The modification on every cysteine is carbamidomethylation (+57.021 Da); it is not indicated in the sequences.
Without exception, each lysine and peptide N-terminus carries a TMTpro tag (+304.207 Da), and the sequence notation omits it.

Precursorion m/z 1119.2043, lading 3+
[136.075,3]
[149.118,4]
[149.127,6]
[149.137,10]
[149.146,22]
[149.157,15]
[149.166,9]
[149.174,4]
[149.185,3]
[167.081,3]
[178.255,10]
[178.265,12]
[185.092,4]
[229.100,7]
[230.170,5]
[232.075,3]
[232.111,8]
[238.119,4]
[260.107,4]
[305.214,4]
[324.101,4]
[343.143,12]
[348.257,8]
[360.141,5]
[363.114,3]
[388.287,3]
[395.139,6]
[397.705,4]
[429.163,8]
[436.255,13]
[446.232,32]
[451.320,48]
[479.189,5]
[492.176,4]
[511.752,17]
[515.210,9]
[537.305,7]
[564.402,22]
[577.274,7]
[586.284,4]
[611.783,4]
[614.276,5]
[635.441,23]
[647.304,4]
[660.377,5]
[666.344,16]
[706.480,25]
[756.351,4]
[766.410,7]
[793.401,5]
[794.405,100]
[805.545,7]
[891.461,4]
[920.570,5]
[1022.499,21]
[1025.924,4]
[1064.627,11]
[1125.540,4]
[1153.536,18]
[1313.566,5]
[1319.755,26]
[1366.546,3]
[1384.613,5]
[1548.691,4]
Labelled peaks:
136.075	Y immonium
167.081	PS-H2O internal
185.092	PS internal
229.100	PM internal
232.075	CA internal
232.111	CV-CO internal
260.107	CV internal
305.214	tag ion
324.101	YC internal
360.141	PMM internal
363.114	MCA internal
395.139	CAY internal
436.255	b1
451.320	y1
515.210	PSAGSD internal
537.305	b2
564.402	y2
635.441	y3
660.377	y11(2+)
666.344	b3
706.480	y4
766.410	y13-H2O(2+)
794.405	b4
805.545	y5
891.461	b5
920.570	y6
1022.499	b6
1064.627	y8
1125.540	a7
1153.536	b7
1313.566	b8
1319.755	y11
1384.613	b9
Candidates, best first:
#1 MTEQPMMCAYCVTEPSAGSDVAAIK | 0.99
PTMs: only the fixed ones; Molecular formula: C129[13C]14H233N31[15N]4O46S5; Bonds covered: 17 of 24; Neutral mass: 3354.591 Da

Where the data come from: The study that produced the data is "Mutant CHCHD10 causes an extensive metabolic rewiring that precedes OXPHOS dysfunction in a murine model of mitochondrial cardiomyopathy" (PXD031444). Source species: Mus musculus. Heart tissue was minced, homogenized and lysed in 9 M urea, 50 mM Tris pH 8 with phosphatase and protease inhibitors. LC-MS/MS was run on an Orbitrap Fusion Lumos. The sample: material: heart. Proteolysis was carried out with trypsin. Fragment spectra were generated by HCD and measured on Orbitrap Fusion Lumos.